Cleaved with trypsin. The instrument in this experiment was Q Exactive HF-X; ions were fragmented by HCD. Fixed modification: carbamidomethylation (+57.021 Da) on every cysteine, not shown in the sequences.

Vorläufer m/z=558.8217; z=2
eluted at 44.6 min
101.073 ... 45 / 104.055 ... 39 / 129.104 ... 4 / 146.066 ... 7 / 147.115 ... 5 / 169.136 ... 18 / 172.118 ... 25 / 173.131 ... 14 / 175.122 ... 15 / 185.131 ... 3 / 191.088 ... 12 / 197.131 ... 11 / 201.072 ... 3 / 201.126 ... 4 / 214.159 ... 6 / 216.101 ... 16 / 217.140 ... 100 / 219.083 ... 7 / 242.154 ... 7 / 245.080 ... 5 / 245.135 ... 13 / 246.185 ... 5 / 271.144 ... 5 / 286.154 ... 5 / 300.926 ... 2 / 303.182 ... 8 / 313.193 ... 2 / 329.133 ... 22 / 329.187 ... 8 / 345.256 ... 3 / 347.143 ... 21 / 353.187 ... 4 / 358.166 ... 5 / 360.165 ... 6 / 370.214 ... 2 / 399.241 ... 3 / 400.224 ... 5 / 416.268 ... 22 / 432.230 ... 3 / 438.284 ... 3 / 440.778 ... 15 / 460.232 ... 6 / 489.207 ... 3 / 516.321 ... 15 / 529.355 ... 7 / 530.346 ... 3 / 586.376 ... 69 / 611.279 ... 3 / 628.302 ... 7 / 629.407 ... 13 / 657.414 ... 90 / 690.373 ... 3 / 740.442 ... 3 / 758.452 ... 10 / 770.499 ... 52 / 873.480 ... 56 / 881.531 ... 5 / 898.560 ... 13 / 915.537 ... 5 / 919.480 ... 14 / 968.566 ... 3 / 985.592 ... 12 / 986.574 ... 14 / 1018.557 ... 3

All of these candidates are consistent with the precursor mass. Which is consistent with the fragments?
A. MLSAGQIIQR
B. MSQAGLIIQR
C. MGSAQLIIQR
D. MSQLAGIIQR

MSQLAGIIQR, labeled D.

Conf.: 99%
Annotation: 101.073 [imm. Q], 104.055 [imm. M], 175.122 [y1+], 185.131 [LA internal], 191.088 [a2+], 201.072 [b2-H2O+], 214.159 [QL-CO internal], 216.101 [SQ internal], 219.083 [b2+], 242.154 [QL internal], 286.154 [y2-NH3+], 303.182 [y2+], 313.193 [QLA internal], 329.133 [b3-H2O+], 329.187 [SQL internal], 347.143 [b3+], 370.214 [QLAG internal], 399.241 [y3-NH3+], 400.224 [SQLA internal], 416.268 [y3+], 460.232 [b4+], 529.355 [y4+], 586.376 [y5+], 657.414 [y6+], 770.499 [y7+], 881.531 [y8-NH3+], 898.560 [y8+], 968.566 [y9-NH3+], 985.592 [y9+]
Looks chimeric with: MIDEIGNVVK/2 at m/z 559.31, with 147.115 [y1+], 245.135 [b2+], 246.185 [y2+], 345.256 [y3+], 360.165 [b3+], 489.207 [b4+], 516.321 [y5+], 629.407 [y6+], 758.452 [y7+], 873.480 [y8+]